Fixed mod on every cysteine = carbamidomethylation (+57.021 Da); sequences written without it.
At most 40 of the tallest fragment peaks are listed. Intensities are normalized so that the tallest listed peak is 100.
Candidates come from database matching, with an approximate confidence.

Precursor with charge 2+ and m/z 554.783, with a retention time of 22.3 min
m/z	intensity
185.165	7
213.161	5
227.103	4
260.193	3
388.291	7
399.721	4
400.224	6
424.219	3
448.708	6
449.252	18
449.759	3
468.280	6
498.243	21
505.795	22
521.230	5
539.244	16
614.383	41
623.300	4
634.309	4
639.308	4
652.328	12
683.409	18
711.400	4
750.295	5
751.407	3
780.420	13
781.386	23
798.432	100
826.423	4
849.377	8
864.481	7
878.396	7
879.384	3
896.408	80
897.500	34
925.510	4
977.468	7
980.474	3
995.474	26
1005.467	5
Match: IVDS[+79.9663]PEKLK
Confidence in the match: 0.99
Formula: C46H82N11O18P
Matched intensity: 83%
Cleavages seen: 6 of 8
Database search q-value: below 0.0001
Organism: Homo sapiens
Precursor neutral mass: 1107.551 Da
Annotated peaks: 185.165 is a2, 213.161 is b2, 227.103 is int PE, 260.193 is y2, 388.291 is y3, 399.721 is y7-H3PO4(2+), 448.708 is y7(2+), 449.252 is y8-H3PO4(2+), 468.280 is int PEKL, 498.243 is y8(2+), 505.795 is p-H3PO4(2+), 614.383 is y5, 623.300 is b6-H3PO4, 683.409 is y6-H3PO4, 751.407 is b7-H3PO4, 781.386 is y6, 798.432 is y7-H3PO4, 849.377 is b7, 864.481 is b8-H3PO4, 878.396 is y7-H2O, 879.384 is y7-NH3, 896.408 is y7, 897.500 is y8-H3PO4, 977.468 is y8-H2O, 995.474 is y8

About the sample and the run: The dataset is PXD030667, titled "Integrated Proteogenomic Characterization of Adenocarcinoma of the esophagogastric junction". Sample origin: Homo sapiens. Proteogenomic study of adenocarcinoma of the esophagogastric junction (AEG), profiling the proteome and phosphoproteome of tumor tissues and paired normal adjacent tissues from 103 untreated patients. Tumor versus normal differences and proteomic subtypes of tumors were examined. Peptides were generated by digestion with trypsin. Instrument | autoflex.